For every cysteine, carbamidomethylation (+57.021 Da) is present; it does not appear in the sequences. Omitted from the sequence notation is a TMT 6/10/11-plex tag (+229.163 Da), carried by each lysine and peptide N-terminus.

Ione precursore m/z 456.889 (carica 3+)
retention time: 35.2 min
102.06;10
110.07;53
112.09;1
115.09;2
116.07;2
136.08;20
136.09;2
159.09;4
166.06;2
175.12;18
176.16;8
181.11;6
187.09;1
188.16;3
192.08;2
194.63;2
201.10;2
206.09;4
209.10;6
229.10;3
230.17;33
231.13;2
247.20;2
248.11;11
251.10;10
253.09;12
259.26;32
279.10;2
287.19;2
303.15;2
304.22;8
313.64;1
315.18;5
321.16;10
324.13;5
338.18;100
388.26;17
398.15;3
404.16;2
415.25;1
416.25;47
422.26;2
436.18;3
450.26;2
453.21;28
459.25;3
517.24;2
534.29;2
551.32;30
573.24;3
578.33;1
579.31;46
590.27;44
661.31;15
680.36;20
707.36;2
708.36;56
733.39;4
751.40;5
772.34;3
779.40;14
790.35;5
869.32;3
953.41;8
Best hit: WYEAHDYR (prob. 0.99)
Mods: only the fixed ones
Chemical formula: C61[13C]4H86N15[15N]O17
Monoisotopic mass: 1367.6461 Da
Intensity explained: 84%
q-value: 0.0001
Order not fixed by the main ion series: none
Peak assignments: 338.18 is y2 | 708.36 is b3 | 110.07 is immonium H | 416.25 is b1 | 579.31 is b2 | 590.27 is y4 | 230.17 is whole tag | 551.32 is a2 | 453.21 is y3 | 680.36 is a3 | 136.08 is immonium Y | 175.12 is y1 | 388.26 is a1 | 661.31 is y5 | 779.40 is b4 | 253.09 is internal-HD | 321.16 is y2-NH3 | 251.10 is internal-DY-CO | 102.06 is immonium E | 953.41 is y7 | 209.10 is internal-AH | 181.11 is internal-AH-CO | 790.35 is y6 | 324.13 is internal-AHD | 751.40 is a4 | 159.09 is immonium W | 436.18 is y3-NH3 | 573.24 is y4-NH3 | 772.34 is y6-H2O | 279.10 is internal-DY | 112.09 is immonium R-NH3

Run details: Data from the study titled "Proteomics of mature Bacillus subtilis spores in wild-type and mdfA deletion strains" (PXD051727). The sample under study is from Bacillus subtilis PY79. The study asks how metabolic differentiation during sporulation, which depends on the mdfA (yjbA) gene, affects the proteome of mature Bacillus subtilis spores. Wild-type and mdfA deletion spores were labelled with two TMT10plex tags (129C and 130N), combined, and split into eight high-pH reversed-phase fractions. Sample details: strain: PY79; material: mature spores; extract: high pH reversed-phase peptide fraction; fraction: 3. Digestion of the proteins employed trypsin. Tandem mass spectra were obtained on Orbitrap Fusion.